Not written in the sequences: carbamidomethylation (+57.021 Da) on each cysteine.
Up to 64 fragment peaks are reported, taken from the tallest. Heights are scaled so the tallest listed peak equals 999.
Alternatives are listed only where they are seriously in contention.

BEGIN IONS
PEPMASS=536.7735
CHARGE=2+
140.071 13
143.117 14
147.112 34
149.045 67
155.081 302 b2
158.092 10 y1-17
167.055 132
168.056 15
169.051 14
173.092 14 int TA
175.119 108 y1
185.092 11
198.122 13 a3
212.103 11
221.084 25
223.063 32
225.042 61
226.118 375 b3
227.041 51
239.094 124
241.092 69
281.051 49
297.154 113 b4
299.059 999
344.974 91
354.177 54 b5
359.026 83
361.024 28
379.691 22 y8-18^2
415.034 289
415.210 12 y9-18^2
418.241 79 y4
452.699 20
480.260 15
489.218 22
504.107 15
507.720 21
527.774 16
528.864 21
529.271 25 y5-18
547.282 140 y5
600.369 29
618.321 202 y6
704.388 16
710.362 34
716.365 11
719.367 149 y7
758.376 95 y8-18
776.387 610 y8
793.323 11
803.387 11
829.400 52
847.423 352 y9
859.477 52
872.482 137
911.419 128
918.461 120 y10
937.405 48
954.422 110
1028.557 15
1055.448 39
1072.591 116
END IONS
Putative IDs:
1) [Delta:H(2)C(2)]-AGAAGTAEATAR - strong, 85%
2) something unlisted - very weak, 15%
Precursor mass error: +1.5 ppm; Intensity explained: 47%; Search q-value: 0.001; Precursor neutral mass: 1071.532 Da; Residues whose order the peaks leave open: A1-G2, A9-A11

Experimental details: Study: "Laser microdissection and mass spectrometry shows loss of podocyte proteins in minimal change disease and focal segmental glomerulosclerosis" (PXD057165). Taxonomy: Homo sapiens. The sample: material: kidney glomeruli (laser-microdissected, FFPE biopsy); clinical group: membranous nephropathy. Enzymatic digestion was performed using trypsin. The experiment used Q Exactive as its mass spectrometer.